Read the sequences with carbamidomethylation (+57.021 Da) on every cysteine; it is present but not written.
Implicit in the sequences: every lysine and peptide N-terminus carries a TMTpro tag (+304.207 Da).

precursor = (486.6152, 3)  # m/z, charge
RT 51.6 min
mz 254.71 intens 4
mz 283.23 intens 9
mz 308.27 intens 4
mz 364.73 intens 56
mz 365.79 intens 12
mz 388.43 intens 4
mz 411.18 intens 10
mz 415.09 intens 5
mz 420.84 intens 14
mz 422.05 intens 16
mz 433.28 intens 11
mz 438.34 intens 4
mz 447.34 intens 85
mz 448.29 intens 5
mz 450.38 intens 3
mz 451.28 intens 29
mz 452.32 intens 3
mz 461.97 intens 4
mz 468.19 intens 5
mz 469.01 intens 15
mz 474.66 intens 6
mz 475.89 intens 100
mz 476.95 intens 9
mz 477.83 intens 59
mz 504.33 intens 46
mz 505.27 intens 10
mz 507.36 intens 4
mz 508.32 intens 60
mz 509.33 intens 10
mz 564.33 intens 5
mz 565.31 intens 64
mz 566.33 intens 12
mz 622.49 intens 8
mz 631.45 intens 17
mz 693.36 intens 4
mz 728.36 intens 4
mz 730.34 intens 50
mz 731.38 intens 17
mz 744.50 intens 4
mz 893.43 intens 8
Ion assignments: y1 451.28, y1-H2O 433.28, y2^2 or b2^2 283.23, y5^2 or b5^2 447.34, y2 or b2 565.31
Peptide call: M[Oxidation]LVNDNK (medium)

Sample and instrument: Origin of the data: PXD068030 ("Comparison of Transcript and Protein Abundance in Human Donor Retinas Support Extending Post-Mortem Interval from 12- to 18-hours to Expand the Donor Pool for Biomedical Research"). The sample derives from Homo sapiens. Sample conditions: material: retina (macular punch inferior to fovea); mixed in multiplex: post-mortem interval 12 h and 18 h, 7 donors; fraction: high pH fraction 23% acetonitrile. Peptides were generated by digestion with trypsin. Instrument: Orbitrap Eclipse, CID. The fragment scans are low resolution (about ±0.5 m/z).